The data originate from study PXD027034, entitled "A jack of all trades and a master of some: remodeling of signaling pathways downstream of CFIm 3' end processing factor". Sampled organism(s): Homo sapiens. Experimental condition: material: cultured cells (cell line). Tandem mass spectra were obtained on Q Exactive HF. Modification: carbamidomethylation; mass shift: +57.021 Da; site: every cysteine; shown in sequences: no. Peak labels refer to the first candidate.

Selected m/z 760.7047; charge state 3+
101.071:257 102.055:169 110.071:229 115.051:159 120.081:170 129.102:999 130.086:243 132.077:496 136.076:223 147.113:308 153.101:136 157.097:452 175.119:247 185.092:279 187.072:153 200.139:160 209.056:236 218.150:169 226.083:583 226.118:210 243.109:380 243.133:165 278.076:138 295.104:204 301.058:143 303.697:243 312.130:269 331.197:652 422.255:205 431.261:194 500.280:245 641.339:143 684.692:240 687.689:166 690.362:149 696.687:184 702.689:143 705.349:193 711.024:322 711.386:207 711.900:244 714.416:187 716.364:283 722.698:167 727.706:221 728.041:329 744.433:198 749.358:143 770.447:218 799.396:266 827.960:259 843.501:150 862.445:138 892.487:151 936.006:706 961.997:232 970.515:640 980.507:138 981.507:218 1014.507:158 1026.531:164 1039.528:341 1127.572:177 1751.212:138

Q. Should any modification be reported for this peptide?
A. Yes; phosphorylation on S3.

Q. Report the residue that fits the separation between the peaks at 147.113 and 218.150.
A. For a gap of 71.037, the match is alanine (A), with residue mass 71.037.

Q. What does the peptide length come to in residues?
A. It contains 20 residues.

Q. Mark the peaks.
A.
| m/z | ion |
|---|---|
| 147.113 | y1 +K |
| 218.150 | y2 +A |
| 431.261 | y4 +NV |
| 744.433 | y7 +ANK |
| 843.501 | y8 +V |
| 422.255 | y8 2+ |
| 770.447 | y14 2+ |
| 827.960 | y15 2+ +D |
| 892.487 | y16 2+ +E |
| 936.006 | y17 2+ +S |
| 722.698 | y19 3+ +QS[Phospho] |
| 243.109 | b2 +NQ |
| 129.102 | y1-H2O |
| 130.086 | y1-NH3 |
| 200.139 | y2-H2O |
| 970.515 | y18-H3PO4 2+ |
| 226.083 | b2-NH3 |
| 312.130 | b3-H3PO4 |
| 728.041 | prec-H3PO4 3+ |
| 101.071 | imm(Q) |
| 102.055 | imm(E) |

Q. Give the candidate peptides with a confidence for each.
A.
1) NQS[Phospho]SEDILRDAQVANKNVAK, 90%
2) NQSS[Phospho]EDILRDAQVANKNVAK, 5%